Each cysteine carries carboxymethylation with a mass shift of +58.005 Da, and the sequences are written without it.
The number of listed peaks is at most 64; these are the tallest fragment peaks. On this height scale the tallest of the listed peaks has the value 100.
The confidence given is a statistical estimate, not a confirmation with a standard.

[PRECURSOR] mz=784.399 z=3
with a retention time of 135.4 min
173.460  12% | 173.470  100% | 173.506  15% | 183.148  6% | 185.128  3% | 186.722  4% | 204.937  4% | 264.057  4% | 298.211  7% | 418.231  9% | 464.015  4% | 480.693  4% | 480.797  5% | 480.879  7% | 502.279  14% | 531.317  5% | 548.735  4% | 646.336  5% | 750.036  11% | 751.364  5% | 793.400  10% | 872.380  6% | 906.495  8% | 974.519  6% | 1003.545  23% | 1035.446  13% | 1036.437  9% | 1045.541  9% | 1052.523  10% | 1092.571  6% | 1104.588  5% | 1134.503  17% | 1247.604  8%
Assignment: DIFHTEEYVLTPLFDLPSSK, firm
PTMs: none; Calculated monoisotopic mass: 2350.1733 Da; Explained intensity: 34%; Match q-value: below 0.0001; Order not shown by the fragments: D1-E7, P17-K20
Peak labels: y9 (1003.545), b9 (1134.503), y9^2 (502.279), b8 (1035.446), y7 (793.400), y4 (418.231), b10 (1247.604), y8 (906.495), b7 (872.380), y10 (1104.588), y6 (646.336), y5 (531.317)

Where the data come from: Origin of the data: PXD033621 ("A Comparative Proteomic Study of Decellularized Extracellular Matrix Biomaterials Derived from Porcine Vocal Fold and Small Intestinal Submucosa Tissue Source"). Taxonomy: Sus scrofa. The sample: material: vocal fold; treatment: decellularized. enzyme=trypsin. What were the spectra measured on? Orbitrap Fusion.